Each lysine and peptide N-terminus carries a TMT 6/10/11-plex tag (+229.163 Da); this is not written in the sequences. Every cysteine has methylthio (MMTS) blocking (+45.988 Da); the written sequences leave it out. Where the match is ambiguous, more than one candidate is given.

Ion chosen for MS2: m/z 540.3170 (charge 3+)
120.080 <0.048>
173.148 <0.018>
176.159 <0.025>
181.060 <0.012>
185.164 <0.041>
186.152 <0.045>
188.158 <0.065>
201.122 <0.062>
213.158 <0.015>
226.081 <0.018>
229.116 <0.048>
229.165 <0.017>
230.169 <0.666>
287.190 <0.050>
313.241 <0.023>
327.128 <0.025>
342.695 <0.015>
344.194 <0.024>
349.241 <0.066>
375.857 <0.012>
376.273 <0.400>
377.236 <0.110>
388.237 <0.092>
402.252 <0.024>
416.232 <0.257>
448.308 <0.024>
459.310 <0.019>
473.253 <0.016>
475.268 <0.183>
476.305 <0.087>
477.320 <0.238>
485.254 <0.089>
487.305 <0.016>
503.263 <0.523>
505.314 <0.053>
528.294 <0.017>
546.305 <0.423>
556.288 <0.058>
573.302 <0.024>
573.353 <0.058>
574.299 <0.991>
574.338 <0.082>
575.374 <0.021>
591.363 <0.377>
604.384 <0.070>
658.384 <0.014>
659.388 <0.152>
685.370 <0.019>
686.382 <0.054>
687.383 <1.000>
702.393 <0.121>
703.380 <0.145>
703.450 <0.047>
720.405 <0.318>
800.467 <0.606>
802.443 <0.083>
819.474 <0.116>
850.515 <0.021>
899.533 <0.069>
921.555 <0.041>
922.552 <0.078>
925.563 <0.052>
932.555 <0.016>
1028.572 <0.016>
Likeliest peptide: GESAILVENTK 0.99
Error: -3.2 ppm; Matched intensity: 86%; Backbone bonds with an ion: 10 of 10; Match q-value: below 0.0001; From protein: Reticulon-4 (Rtn4, Q9JK11); Precursor neutral mass: 1617.929 Da
Annotated peaks: int LV-CO (185.16), int VE-CO (201.12), int LV (213.16), int VE (229.12), cleaved tag (230.17), b1 (287.19), y1 (376.27), a2 (388.24), b2 (416.23), y2-H2O (459.31), a3 (475.27), y2 (477.32), b3-H2O (485.25), b3 (503.26), a4 (546.31), b4-H2O (556.29), y3-H2O (573.35), b4 (574.30), y3-NH3 (574.34), y3 (591.36), a5 (659.39), b5 (687.38), y4-H2O (702.39), y4-NH3 (703.38), y4 (720.41), b6 (800.47), y5-NH3 (802.44), y5 (819.47), b7 (899.53), y6 (932.56), b8 (1028.57)

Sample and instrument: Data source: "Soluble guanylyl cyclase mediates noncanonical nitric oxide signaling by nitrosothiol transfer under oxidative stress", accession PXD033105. Organisms in this study: Mus musculus and Rattus norvegicus. Protease: trypsin. Spectra from Q Exactive HF.